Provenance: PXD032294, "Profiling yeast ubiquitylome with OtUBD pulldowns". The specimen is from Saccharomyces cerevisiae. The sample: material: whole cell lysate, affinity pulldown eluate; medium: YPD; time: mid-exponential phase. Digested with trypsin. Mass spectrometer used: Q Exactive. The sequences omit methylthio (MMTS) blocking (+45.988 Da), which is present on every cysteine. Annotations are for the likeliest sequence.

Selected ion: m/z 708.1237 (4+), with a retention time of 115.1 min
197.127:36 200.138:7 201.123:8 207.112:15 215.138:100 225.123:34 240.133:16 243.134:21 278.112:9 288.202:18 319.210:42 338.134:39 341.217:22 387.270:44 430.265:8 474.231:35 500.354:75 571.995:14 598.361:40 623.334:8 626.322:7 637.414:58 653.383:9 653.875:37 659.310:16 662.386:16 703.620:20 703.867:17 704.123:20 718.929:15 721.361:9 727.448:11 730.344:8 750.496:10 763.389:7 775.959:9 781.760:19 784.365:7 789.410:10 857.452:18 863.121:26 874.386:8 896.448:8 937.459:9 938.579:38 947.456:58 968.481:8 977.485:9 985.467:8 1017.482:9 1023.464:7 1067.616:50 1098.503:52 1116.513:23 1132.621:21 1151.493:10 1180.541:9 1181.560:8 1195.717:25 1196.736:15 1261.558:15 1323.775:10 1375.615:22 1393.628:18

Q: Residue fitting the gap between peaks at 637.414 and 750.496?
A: The distance between the peaks is 113.082, which fits the residue mass of leucine or isoleucine (L/I), 113.084.

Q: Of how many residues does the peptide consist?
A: 24 amino acid residues.

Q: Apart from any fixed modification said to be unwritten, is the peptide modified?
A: Yes. Modification entry: deamidation on Q1.

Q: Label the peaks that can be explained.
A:
m/z 201.12: int(LS)
m/z 215.14: a2+
m/z 225.12: b2-H2O+
m/z 243.13: b2+
m/z 278.11: int(YN)
m/z 288.20: y2+
m/z 319.21: y5++
m/z 387.27: y3+
m/z 500.35: y4+
m/z 572.00: y14+++
m/z 598.36: y10++
m/z 637.41: y5+
m/z 653.38: y11-H2O++
m/z 653.88: y11-NH3++
m/z 662.39: y11++
m/z 703.62: prec-H2O++++
m/z 703.87: prec-NH3++++
m/z 704.12: prec-NH3++++ M+1
m/z 718.93: y12++
m/z 750.50: y6+
m/z 775.96: y13++
m/z 781.76: y20+++
m/z 863.12: y22+++
m/z 896.45: b8-H2O+
m/z 937.46: b16-H2O++
m/z 938.58: y8+
m/z 1067.62: y9+
m/z 1098.50: b10-H2O+
m/z 1116.51: b10+
m/z 1195.72: y10+
m/z 1261.56: b11-H2O+
m/z 1323.78: y11+
m/z 1375.62: b12-H2O+
m/z 1393.63: b12+

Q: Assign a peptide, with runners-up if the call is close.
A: Q[Deamidated]LEDGRTLSDYNIQKESTLHLVLR
Confidence in the match: fairly confident
Other contenders: none found